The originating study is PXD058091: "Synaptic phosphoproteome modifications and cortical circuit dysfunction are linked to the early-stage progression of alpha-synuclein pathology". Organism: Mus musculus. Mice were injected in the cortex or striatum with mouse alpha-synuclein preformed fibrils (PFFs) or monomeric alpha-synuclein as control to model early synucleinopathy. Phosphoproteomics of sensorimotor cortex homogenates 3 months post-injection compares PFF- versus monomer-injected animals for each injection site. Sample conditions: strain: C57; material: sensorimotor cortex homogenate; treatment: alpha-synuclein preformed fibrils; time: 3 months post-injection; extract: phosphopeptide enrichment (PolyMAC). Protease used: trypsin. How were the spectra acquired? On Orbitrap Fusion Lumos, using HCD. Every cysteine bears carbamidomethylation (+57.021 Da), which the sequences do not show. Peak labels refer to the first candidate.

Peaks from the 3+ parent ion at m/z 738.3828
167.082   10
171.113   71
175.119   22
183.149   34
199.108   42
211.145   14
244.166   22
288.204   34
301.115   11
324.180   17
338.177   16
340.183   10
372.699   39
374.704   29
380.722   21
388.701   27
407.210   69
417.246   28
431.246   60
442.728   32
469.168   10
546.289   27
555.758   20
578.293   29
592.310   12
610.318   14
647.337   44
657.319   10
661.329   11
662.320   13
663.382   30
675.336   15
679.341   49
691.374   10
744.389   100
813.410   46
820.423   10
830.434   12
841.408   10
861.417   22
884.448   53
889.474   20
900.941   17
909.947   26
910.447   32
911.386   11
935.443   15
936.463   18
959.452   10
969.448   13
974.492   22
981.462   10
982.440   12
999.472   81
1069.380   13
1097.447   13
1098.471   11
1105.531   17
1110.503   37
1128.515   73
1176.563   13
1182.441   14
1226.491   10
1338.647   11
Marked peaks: 175.12: y1, 324.18: y6^2, 546.29: y11-NH3^2, 647.34: y6, 830.43: b8, 1105.53: b11, 1176.56: b12
Putative peptide: QAKAAQTMSTSAPPPVGSLSQR
Probability correct: 60%
Competing matches: another sequence or form [40%]
Measured neutral mass: 2212.127 Da